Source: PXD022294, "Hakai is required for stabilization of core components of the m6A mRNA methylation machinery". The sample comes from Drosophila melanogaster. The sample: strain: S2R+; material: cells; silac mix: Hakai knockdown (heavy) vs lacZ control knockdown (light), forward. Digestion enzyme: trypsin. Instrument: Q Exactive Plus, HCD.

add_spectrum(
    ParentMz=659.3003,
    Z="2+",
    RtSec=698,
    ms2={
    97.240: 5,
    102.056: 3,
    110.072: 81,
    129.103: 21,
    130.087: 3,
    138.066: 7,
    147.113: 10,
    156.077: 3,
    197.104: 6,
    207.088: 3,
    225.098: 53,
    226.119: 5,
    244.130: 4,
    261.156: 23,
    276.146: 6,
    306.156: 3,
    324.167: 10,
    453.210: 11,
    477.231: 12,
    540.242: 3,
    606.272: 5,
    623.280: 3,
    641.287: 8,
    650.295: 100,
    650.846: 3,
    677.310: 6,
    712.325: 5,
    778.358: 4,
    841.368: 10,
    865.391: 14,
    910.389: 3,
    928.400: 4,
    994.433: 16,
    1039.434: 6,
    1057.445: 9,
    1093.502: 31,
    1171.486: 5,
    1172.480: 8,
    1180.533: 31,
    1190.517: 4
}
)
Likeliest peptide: HSVESTAQ(deam)SENK 99%
Modifications: deamidation on Q8; Calculated monoisotopic mass: 1316.5844 Da; Mass error: +1.2 ppm; Bonds covered: 11 of 11; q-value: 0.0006; Protein match: V-type proton ATPase catalytic subunit A isoform 2 (Vha68-2, Q27331); Residues: 550-561; Residues whose order the peaks leave open: none
Assigned peaks: imm E at 102.056 | imm H at 110.072 | y1-H2O at 129.103 | y1-NH3 at 130.087 | y1 at 147.113 | a2 at 197.104 | b2-H2O at 207.088 | b2 at 225.098 | y2-NH3 at 244.130 | y2 at 261.156 | b3-H2O at 306.156 | b3 at 324.167 | b4 at 453.210 | y4 at 477.231 | b5 at 540.242 | y5 at 606.272 | b6-H2O at 623.280 | b6 at 641.287 | precursor-H2O 2+ at 650.295 | y6 at 677.310 | b7 at 712.325 | y7 at 778.358 | b8 at 841.368 | y8 at 865.391 | b9-H2O at 910.389 | b9 at 928.400 | y9 at 994.433 | b10-H2O at 1039.434 | b10 at 1057.445 | y10 at 1093.502 | b11 at 1171.486 | y11 at 1180.533